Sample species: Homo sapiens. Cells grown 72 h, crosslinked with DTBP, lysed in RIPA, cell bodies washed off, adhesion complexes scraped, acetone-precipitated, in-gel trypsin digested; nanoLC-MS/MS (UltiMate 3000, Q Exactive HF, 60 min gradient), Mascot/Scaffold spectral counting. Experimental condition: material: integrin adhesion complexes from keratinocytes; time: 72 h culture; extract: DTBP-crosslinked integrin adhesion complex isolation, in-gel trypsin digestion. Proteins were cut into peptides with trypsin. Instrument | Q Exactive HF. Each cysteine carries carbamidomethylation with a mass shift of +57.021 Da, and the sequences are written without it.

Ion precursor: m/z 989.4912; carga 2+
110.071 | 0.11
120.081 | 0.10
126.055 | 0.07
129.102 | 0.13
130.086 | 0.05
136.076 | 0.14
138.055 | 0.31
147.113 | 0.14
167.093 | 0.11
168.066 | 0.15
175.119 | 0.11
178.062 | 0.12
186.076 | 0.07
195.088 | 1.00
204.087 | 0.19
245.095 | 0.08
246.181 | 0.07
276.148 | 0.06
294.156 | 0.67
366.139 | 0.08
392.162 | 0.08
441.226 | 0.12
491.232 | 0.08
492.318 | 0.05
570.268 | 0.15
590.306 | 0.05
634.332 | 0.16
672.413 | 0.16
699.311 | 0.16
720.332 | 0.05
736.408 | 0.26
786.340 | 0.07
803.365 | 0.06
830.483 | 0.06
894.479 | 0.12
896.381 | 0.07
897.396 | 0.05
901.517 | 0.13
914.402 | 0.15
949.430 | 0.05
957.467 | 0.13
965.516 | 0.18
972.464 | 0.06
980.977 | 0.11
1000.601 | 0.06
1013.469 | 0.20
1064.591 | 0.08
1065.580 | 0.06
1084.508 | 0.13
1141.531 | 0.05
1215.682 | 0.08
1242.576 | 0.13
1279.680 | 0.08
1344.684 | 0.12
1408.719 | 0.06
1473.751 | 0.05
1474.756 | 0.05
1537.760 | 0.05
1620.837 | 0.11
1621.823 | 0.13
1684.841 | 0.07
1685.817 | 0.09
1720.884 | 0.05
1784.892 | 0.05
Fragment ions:
- 147.11: y1 +K
- 246.18: y2 +V
- 492.32: y4 +FV
- 736.41: y6 +PM(ox)
- 894.48: y8 +GT
- 965.52: y9 +A
- 1064.59: y10 +V
- 1279.68: y12 +SQ
- 1408.72: y13 +E
- 1537.76: y14 +E
- 1684.84: y15 +F
- 195.09: b2 +GH
- 294.16: b3 +V
- 441.23: b4 +F
- 570.27: b5 +E
- 699.31: b6 +E
- 786.34: b7 +S
- 914.40: b8 +Q
- 1013.47: b9 +V
- 1084.51: b10 +A
- 1141.53: b11 +G
- 1242.58: b12 +T
- 129.10: y1-H2O
- 130.09: y1-NH3
- 672.41: y6-CH4SO
- 830.48: y8-CH4SO
- 901.52: y9-CH4SO
- 1215.68: y12-CH4SO
- 1620.84: y15-CH4SO
- 276.15: b3-H2O
- 167.09: a2
- 980.98: precursor-NH3++
- 245.10: internal PM(ox)
- 392.16: internal PM(ox)F
- 491.23: internal PM(ox)FV
- 590.31: internal PM(ox)FVV
- 110.07: immonium H
- 120.08: immonium F
Leading candidate: GHVFEESQVAGTPM(ox)FVVK
How sure: 0.99
Theoretical neutral mass: 1976.9666 Da
Error: +0.6 ppm
Matched intensity: 69%
Bonds covered: 14 of 17
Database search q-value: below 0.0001
Protein match: Elongation factor 2 (EEF2, P13639)
Position in protein: 768-785
Precursor neutral mass: 1976.968 Da
Order taken from the database: G1-H2, P13-M14, F15-V16